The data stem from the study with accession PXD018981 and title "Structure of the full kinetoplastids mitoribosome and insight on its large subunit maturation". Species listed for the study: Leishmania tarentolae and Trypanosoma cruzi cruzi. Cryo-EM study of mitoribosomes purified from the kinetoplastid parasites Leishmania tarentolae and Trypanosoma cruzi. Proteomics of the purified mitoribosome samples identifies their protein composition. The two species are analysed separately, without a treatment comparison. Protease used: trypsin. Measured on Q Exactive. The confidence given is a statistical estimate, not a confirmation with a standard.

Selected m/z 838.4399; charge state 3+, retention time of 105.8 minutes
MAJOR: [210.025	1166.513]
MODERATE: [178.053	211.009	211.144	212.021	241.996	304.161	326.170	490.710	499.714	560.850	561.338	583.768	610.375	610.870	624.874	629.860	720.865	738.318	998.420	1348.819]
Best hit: GAPGAKKVTLPLDVPAPYTSMDER, probability 90%
Chemical formula: C111H181N29O35S | Theoretical neutral mass: 2512.2996 Da | Precursor error: -0.7 ppm | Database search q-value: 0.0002 | Source protein: Uncharacterized protein (C3747_22g313, A0A2V2X822) | Taxon: Trypanosoma cruzi | Neutral mass: 2512.298 Da | Stretches of unproven order: G1-K7, V8-D13, P15-A16, P17-Y18, T19-D22, E23-R24
Fragment matches: 211.14 is int. LP, 304.16 is y_2, 326.17 is int. PLD, 490.71 is y_8-H2O++, 499.71 is y_8++, 583.77 is y_10++, 610.38 is b_7, 624.87 is b_13++, 738.32 is y_6, 998.42 is y_8, 1166.51 is y_10